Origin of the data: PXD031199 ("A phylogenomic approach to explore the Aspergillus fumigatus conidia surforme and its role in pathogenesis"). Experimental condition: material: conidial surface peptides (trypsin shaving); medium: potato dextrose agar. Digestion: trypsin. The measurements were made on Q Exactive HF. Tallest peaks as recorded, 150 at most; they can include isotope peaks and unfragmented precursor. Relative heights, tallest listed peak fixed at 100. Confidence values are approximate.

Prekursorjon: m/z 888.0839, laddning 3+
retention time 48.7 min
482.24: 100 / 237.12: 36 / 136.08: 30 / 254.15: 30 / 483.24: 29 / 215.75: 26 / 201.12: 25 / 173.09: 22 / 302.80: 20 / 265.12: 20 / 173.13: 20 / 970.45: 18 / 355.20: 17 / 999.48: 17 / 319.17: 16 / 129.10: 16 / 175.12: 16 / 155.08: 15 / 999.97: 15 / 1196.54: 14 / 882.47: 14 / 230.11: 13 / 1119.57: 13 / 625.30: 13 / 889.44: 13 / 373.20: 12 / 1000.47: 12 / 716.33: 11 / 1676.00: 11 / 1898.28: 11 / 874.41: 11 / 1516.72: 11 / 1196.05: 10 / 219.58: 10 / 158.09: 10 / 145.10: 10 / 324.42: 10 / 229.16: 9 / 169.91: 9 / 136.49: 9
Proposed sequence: ATVTYEGGETSQRPSQPYIDYGSR - probable, 90%
Mods: none
Calculated mass: 2661.2307 Da
Precursor error: -0.3 ppm
Cleavages seen: 8 of 23
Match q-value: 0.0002
Precursor neutral mass: 2661.230 Da
Fragment ions: y4 482.24 | int. TY-CO 237.12 | imm Y 136.08 | b3-H2O 254.15 | y4 isotope 483.24 | int. TV 201.12 | b2 173.09 | int. TY 265.12 | int. TV-CO 173.13 | y8 970.45 | b4-H2O 355.20 | y18++ 999.48 | y3 319.17 | y1 175.12 | b2-H2O 155.08 | y18++ isotope 999.97 | y21++ isotope 1196.54 | b4 373.20 | y18++ 2nd isotope 1000.47 | y21++ 1196.05 | y1-NH3 158.09 | a2 145.10